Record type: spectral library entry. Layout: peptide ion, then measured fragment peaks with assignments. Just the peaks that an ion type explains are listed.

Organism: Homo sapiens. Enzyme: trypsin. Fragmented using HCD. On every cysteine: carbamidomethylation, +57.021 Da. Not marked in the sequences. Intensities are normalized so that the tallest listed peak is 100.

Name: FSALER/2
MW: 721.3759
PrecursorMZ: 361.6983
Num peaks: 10
120.082 97 immonium F
175.120 6 y1
207.114 46 a2
217.098 7 b2-H2O
235.109 23 b2
288.136 5 b3-H2O
304.165 6 y2
417.248 21 y3
488.288 100 y4
575.318 93 y5
Estimated probability: 99%

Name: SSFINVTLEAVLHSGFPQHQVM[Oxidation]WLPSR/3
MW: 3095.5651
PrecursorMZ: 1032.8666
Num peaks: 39
120.081 76 immonium F
228.135 11 y4-NH3^2
304.130 100 b3-H2O
322.140 71 b3
359.204 49 y3
375.203 13 internal FIN
407.230 16 a4
435.226 20 b4
472.288 11 y4
532.242 17 b5-NH3
549.268 18 b5
585.300 10 y9^2
631.313 15 b6-NH3
648.337 31 b6
658.368 10 y5
697.855 20 y11^2
840.473 9 y7-CH4SO
843.418 14 y14^2
904.469 12 y7
911.946 25 y15^2
968.494 19 y16^2
968.991 25 y16^2 iso1
1018.024 14 y17^2
1021.538 9 y18-CH4SO^2
1027.198 10 parent-NH3^3
1053.545 25 y18^2
1086.061 13 y19-CH4SO^2
1118.065 31 y19^2
1174.605 29 y20^2
1193.131 28 y21-CH4SO^2
1193.632 48 y21-CH4SO^2 iso1
1225.135 83 y21^2
1299.695 24 y23-CH4SO^2
1323.164 10 y23-NH3^2
1330.703 16 y11-CH4SO
1331.693 59 y23^2
1388.230 10 y24^2
1394.711 26 y11
1685.837 12 y14
Estimated probability: 99%